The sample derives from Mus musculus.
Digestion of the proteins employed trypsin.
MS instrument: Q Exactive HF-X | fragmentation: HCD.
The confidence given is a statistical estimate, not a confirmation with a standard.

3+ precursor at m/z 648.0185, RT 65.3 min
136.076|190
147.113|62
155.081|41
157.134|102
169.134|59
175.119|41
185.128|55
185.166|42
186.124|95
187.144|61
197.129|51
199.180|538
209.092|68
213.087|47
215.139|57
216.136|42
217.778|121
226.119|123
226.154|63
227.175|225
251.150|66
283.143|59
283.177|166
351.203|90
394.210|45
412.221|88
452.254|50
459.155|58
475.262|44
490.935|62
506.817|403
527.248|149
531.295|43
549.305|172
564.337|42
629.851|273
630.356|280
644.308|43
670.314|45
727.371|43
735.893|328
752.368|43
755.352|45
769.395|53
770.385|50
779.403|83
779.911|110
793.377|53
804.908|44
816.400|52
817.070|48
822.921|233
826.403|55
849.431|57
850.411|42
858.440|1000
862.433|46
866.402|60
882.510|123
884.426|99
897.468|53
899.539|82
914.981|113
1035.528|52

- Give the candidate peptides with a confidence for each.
  IIASSPDMDLPTVSALRR (99%)

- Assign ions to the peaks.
  - y1, 175.119
- y8, 899.539
- y9^2, 506.817
- y10^2, 564.337
- y11^2, 629.851
- y13^2, 735.893
- y14^2, 779.403
- y15^2, 822.921
- y16^2, 858.440
- y17^2, 914.981
- b2, 227.175
- y8-NH3, 882.510
- y13-NH3^2, 727.371
- y16-H2O^2, 849.431
- a2, 199.180
- internal-IA-CO, 157.134
- internal-IA, 185.128
- internal-PD, 213.087
- internal-PDMD, 459.155
- y11^2 iso1, 630.356
- y14^2 iso1, 779.911

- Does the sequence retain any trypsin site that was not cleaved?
  Yes; the enzyme missed 1, after R17.

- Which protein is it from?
  Pyrroline-5-carboxylate reductase 2 (Pycr2, Q922Q4), residues 30 to 47.

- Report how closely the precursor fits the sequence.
  Computed m/z 648.0191, giving -0.9 ppm error.

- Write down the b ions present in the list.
  b2.